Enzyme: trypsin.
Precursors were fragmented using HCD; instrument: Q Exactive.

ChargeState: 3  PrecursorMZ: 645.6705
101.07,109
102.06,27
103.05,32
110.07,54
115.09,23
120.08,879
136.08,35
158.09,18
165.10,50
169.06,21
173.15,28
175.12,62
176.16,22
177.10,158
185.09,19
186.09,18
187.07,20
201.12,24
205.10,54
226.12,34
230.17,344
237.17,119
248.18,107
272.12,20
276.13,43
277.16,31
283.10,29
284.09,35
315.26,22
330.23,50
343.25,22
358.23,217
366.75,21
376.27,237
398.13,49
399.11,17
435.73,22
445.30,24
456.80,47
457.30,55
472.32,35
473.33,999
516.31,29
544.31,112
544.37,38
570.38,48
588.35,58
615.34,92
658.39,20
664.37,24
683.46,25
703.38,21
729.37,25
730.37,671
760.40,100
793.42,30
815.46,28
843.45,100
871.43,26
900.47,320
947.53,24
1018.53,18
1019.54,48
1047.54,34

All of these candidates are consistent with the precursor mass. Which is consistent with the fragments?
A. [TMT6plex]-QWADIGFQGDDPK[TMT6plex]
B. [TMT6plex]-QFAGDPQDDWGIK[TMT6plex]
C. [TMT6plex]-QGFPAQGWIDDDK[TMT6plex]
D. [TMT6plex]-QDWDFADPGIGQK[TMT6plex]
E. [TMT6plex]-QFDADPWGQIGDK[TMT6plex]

Candidate A. Matched b and y ion counts: 13 for A, 2 for B, 2 for C, 2 for D and 2 for E.

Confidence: 99%
Annotated peaks: 101.07 is immonium Q | 120.08 is immonium F | 158.09 is int(QG-28) | 177.10 is int(GF-28) | 186.09 is int(QG) | 187.07 is int(AD) | 205.10 is int(GF) | 230.17 is cleaved tag | 237.17 is y2^2 | 276.13 is int(FQ) | 330.23 is a1 | 358.23 is b1 | 376.27 is y1 | 435.73 is y6-18^2 | 473.33 is y2 | 516.31 is a2 | 544.31 is b2 | 588.35 is y3 | 615.34 is b3 | 703.38 is y4 | 730.37 is b4 | 760.40 is y5 | 815.46 is a5 | 843.45 is b5 | 871.43 is y6-17 | 900.47 is b6 | 1019.54 is a7 | 1047.54 is b7